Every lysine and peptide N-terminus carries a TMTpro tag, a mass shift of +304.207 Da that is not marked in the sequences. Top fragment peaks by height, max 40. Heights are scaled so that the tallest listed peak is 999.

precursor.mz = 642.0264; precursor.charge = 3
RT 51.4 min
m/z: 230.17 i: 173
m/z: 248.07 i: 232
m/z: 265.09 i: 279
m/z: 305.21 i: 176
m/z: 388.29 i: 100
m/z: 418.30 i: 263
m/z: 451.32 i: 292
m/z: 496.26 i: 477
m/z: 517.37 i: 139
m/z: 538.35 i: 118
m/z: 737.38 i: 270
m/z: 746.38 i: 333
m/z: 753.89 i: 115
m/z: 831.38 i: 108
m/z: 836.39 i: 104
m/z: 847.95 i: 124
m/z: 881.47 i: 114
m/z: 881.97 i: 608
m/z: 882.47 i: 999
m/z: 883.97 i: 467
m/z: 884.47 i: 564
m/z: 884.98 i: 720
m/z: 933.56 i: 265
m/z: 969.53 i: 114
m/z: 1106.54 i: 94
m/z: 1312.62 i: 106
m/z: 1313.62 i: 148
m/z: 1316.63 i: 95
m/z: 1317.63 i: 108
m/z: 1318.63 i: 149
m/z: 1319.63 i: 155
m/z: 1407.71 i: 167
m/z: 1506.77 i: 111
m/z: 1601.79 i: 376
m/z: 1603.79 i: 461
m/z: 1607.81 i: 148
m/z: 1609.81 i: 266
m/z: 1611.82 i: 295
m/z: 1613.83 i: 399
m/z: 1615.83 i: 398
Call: LVSTIDANFADK + a sodium ion in place of a proton (+21.982 Da) (site open) (tentative, 40%)
Neutral mass: 1923.057 Da
Assignments: 451.32 (y1+); 418.30 (b1+); 305.21 (whole tag); 1407.71 (y10+); 517.37 (b2+); 753.89 (y11++); 881.47 (y5-NH3+); 969.53 (y6+); 1506.77 (y11+); 1106.54 (y7+)

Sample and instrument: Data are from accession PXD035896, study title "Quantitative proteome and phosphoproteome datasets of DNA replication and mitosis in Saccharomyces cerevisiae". The sample originates from Saccharomyces cerevisiae. Cells harvested by centrifugation, rinsed with 20% TCA, digested, TMT-labelled and multiplexed; proteome and phosphopeptide-enriched fractions analysed on Orbitrap Fusion Lumos and Orbitrap Eclipse. Sample conditions: strain: W303; material: cells; genotype: wild type; medium: YEPD (yeast extract, peptone, glucose); method: TMT isobaric labelling. enzyme=trypsin. The data were collected using HCD fragmentation.